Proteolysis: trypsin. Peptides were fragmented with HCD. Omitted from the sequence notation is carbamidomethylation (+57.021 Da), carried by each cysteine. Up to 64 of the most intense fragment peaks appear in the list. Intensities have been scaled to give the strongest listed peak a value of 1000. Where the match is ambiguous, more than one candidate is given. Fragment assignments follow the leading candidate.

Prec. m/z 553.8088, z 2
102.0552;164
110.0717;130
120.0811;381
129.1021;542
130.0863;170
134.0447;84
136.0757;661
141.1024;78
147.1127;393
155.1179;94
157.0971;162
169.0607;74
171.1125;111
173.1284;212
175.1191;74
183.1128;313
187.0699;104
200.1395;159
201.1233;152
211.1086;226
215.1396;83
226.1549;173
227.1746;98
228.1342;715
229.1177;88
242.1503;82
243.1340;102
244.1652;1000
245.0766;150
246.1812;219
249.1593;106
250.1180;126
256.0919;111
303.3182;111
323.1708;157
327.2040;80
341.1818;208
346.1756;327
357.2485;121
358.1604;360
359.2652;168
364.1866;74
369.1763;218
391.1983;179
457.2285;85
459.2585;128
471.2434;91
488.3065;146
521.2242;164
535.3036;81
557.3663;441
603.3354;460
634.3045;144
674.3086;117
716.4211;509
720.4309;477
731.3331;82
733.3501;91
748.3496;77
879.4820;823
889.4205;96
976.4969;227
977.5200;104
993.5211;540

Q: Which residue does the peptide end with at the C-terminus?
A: Lysine, i.e. K.

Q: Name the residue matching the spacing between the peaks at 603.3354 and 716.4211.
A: The spacing of 113.0857 matches leucine or isoleucine (L/I), whose residue mass is 113.0841.

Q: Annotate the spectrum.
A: 147.1127 [y1], 246.1812 [y2], 359.2652 [y3], 488.3065 [y4], 603.3354 [y5], 716.4211 [y6], 879.4820 [y7], 993.5211 [y8], 228.1342 [b2], 391.1983 [b3], 748.3496 [b6], 129.1021 [y1-H2O], 130.0863 [y1-NH3], 976.4969 [y8-NH3], 211.1086 [b2-NH3], 200.1395 [a2], 201.1233 [internal LD-CO], 215.1396 [internal EL-CO], 229.1177 [internal LD], 243.1340 [internal EL], 245.0766 [internal DE], 358.1604 [internal LDE], 457.2285 [internal DELV], 471.2434 [internal LDEL], 521.2242 [internal YLDE], 102.0552 [E immonium], 136.0757 [Y immonium]

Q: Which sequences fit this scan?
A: INYLDELVK
Conf.: 0.99

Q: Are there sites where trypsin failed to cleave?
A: It has none.

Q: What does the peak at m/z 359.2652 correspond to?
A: m/z 359.2652 represents y3, namely the last 3 residues (LVK), charge 1+.

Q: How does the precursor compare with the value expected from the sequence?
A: The m/z should be 553.8082 in theory, so the error is +1.0 ppm.